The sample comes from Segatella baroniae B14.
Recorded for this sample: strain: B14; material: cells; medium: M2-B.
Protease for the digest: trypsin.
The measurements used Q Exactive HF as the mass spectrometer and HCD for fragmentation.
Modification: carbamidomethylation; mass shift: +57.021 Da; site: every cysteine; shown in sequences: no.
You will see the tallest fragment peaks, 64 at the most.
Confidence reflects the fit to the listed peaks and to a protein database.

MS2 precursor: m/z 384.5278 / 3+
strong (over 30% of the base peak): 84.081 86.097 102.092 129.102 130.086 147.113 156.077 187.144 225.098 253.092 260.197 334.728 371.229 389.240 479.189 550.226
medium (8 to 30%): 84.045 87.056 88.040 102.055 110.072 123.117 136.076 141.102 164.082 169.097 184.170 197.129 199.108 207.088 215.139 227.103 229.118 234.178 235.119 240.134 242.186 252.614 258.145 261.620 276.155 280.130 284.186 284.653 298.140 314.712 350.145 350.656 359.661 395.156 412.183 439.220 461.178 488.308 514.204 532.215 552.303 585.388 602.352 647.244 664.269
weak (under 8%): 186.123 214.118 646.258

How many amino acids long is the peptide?
Length: 10 residues.

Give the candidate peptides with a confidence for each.
N(+0.98)HPEANVEIK
Estimated probability: 0.99
Could also be: none in contention

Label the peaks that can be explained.
84.05 = Imm-E-H2O, 84.08 = Imm-K-NH3, 86.10 = Imm-L/I, 87.06 = Imm-N, 88.04 = a1, 102.06 = Imm-E, 110.07 = Imm-H, 129.10 = y1-H2O, 130.09 = y1-NH3, 147.11 = y1, 186.12 = internal NV-CO, 199.11 = internal PE-CO, 214.12 = internal NV, 225.10 = a2, 227.10 = internal PE, 229.12 = internal VE, 235.12 = internal HP, 242.19 = y2-H2O, 253.09 = b2, 260.20 = y2, 280.13 = internal PEA-H2O, 298.14 = internal PEA, 350.15 = b3, 371.23 = y3-H2O, 389.24 = y3, 412.18 = internal PEAN, 461.18 = b4-H2O, 479.19 = b4, 488.31 = y4, 532.22 = b5-H2O, 550.23 = b5, 602.35 = y5, 646.26 = b6-H2O, 647.24 = b6-NH3, 664.27 = b6

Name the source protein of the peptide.
Putative immunoreactive 43 kDa antigen PG32 (PBR_2501, D8DZE1), residues 302 to 311.

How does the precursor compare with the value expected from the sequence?
Taking 384.5279 as the calculated m/z, the error equals -0.2 ppm.

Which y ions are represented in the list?
y1, y2, y3, y4 and y5.